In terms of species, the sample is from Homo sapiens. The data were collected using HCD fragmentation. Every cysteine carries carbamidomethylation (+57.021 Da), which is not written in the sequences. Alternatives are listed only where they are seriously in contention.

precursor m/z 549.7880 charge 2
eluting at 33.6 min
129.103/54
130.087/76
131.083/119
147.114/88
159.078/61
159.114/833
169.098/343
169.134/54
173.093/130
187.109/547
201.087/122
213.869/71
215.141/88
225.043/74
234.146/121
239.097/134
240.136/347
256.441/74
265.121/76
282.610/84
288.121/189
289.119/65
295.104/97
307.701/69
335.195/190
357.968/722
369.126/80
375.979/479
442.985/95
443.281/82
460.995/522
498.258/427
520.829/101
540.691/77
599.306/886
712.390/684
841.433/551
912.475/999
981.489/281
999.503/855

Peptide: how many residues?
It contains 10 residues.

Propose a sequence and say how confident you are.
{"VSAEITYTSK": "very strong, 99%"}

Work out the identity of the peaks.
147.11 (y1) | 234.15 (y2) | 335.20 (y3) | 498.26 (y4) | 599.31 (y5) | 712.39 (y6) | 841.43 (y7) | 912.48 (y8) | 999.50 (y9) | 187.11 (b2) | 129.10 (y1-H2O) | 130.09 (y1-NH3) | 981.49 (y9-H2O) | 169.10 (b2-H2O) | 240.14 (b3-H2O) | 159.11 (a2) | 131.08 (int SA-CO) | 159.08 (int SA) | 173.09 (int AE-CO) | 201.09 (int AE) | 215.14 (int IT) | 265.12 (int TY) | 288.12 (int SAE)